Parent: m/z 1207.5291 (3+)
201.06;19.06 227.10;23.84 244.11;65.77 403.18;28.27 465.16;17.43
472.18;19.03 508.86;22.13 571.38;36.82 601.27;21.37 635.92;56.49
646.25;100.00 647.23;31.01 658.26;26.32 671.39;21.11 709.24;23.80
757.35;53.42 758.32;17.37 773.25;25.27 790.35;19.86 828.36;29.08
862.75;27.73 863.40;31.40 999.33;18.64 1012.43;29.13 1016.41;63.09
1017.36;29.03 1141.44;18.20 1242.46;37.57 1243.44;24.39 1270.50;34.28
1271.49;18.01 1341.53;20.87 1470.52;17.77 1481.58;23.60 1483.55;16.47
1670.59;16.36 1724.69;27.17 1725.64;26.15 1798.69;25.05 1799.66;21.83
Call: [+229.1629]-LEEGVAS[+79.9663]DEEAEEAQPGSGPSPEPEGSPPAHPQ
P(correct): 99%
PTMs: a TMT 6/10/11-plex tag on the N-terminus and phosphorylation on S7 | Elemental formula: C146[13C]4H228N38[15N]O63P | Cleavages seen: 12 of 32 | Taxon: Homo sapiens | Residues the ladder does not order: L1-E2, S7-Q15, P16-S18, G19-S21, P22-E23, P24-E25, G26-S27, P28-H31, P32-Q33
Fragment ions:
- 244.11: y(2)
- 646.25: y(6)
- 790.35: y(8)
- 1016.41: y(10)
- 508.86: y(10)²⁺
- 1242.46: y(12)
- 1483.55: y(15)
- 1724.69: y(18)
- 862.75: y(18)²⁺
- 472.18: b(2)
- 601.27: b(3)
- 658.26: b(4)
- 757.35: b(5)
- 828.36: b(6)
- 773.25: y(8)-NH3
- 999.33: y(10)-NH3
- 1012.43: b(8)-H3PO4
- 1141.44: b(9)-H3PO4
- 571.38: b(9)-H3PO4²⁺
- 1270.50: b(10)-H3PO4
- 635.92: b(10)-H3PO4²⁺
- 1341.53: b(11)-H3PO4
- 671.39: b(11)-H3PO4²⁺
- 1470.52: b(12)-H3PO4
- 1670.59: b(14)-H3PO4
- 1798.69: b(15)-H3PO4
- 227.10: y(2)-NH3 or y(4)²⁺
- 647.23: y(6) iso1
- 758.32: b(5) iso1
- 1017.36: y(10) iso1
- 1243.44: y(12) iso1
- 1271.49: b(10)-H3PO4 iso1
- 1725.64: y(18) iso1
- 1799.66: b(15)-H3PO4 iso1

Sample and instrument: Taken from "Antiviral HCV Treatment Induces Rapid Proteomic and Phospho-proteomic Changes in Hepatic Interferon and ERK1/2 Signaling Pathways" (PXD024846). Organism: Homo sapiens. Sample conditions: material: liver biopsy; clinical group: chronic hepatitis C virus infection; treatment: before and after direct-acting antiviral therapy mixed in TMT plex. Spectrometer: Orbitrap Fusion. Expect fragment mass errors of up to 0.5 m/z.